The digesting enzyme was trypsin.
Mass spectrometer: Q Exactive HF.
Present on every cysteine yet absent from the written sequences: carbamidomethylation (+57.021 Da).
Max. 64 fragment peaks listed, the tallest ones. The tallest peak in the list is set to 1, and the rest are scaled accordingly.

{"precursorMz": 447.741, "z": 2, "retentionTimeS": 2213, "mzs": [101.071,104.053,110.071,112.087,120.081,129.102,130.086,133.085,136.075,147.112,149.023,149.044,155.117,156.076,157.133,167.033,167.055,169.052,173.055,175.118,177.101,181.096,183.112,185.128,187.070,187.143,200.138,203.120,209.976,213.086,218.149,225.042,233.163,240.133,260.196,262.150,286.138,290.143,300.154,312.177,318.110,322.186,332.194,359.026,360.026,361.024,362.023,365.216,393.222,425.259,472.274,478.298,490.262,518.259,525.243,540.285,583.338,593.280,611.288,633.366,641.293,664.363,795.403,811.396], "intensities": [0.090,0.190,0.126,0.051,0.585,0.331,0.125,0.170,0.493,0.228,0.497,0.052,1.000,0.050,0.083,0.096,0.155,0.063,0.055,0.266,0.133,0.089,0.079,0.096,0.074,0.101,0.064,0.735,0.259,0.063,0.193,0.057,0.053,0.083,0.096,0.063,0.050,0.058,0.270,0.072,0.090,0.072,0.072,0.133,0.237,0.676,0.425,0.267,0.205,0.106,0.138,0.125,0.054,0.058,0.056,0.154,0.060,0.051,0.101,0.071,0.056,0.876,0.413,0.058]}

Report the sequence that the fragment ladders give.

The neutral mass is 893.467 Da for the 2+ precursor at m/z 447.741.

Stepping through the y ions from the C-terminus, beginning from water plus a proton (19.018):
y1 147.112: +128.094 = K
y2 218.149: +71.037 = A
y3 365.216: +147.067 = F
y4 478.298: +113.082 = L/I
y? 664.363: +186.065 = a gap that fits W, or A + D, or E + G (order open)
y? 795.403: +131.040 = M
From the final y ion to the full peptide (MH+): 99.07 = V

The steps fix VM<186.065>LFAK, where a mass stands for residues that they leave open. Any L could be I.

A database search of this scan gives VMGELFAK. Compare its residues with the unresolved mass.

The gap of 186.065 is GE, calculated 186.064.
Its calculated mass is 893.468 Da, and the precursor gives 893.467.

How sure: 0.99
Fragment ions:
664.363 → y6
203.120 → a2
120.081 → immonium F
795.403 → y7
129.102 → y1-H2O
300.154 → int(GEL)
365.216 → y3
147.112 → y1
218.149 → y2
104.053 → immonium M
478.298 → y4
130.086 → y1-NH3
318.110 → int(MGE)
332.194 → int(LFA)
200.138 → y2-H2O